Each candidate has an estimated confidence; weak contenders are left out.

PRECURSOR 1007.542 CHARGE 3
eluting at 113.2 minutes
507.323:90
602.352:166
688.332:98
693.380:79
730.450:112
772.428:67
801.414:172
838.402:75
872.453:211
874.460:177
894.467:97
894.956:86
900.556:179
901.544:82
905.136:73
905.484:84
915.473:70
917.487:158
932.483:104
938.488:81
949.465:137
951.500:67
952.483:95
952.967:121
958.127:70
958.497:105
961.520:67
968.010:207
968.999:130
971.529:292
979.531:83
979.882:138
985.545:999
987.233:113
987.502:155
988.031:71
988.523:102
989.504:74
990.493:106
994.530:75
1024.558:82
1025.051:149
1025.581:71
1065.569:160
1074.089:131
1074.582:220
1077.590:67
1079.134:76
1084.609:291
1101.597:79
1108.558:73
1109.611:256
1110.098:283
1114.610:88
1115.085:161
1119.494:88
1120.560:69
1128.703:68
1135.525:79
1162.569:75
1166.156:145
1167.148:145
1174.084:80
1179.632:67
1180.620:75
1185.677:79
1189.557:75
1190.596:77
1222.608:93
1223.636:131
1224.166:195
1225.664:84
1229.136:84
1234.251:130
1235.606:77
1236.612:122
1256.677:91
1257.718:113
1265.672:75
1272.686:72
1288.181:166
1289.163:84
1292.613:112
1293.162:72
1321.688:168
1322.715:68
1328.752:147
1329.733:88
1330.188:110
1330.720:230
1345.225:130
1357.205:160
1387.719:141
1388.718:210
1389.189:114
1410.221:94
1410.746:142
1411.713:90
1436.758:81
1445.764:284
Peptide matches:
  KAMLEDIAVLTSGTM(ox)IAEDLGLKLENVK via the M+2 peak (almost certain, 99%)
Mods: oxidation on M15
Formula: C131H228N32O44S2
Monoisotopic mass: 3017.6029 Da
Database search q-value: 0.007
Residues the ladder does not order: M3-L4, T14-I16, E18-D19, G21-L22, N26-V27
Fragment annotation:
y5: 602.352
y6: 730.450
y8: 900.556
y9^2: 507.323
y11: 1257.718
y12: 1328.752
y17^2: 917.487
y18^2: 968.010
y19^2: 1024.558
y20^2: 1074.089
y21^2: 1109.611
y22^2: 1166.156
y23^2: 1223.636
y24^2: 1288.181
y26^2: 1410.221
y27^2: 1445.764
b6: 688.332
b7: 801.414
b8: 872.453
b9: 971.529
b10: 1084.609
b11: 1185.677
b12: 1272.686
b13: 1329.733
b24^2: 1265.672
b25^2: 1330.188
b27^2: 1436.758
y20-17^2: 1065.569
b24-18^2: 1256.677
b25-17^2: 1321.688
p-64^3: 985.545
y19^2+i: 1025.051
y20^2+i: 1074.582

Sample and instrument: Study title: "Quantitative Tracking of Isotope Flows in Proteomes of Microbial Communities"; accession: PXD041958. The sample: organism: acid mine drainage microbial community; material: biofilm; time: time point 0; setting: laboratory bioreactor, 40 °C, aerobic. The sample was digested using trypsin. The instrument was LTQ Orbitrap Velos, and the fragmentation method was CID.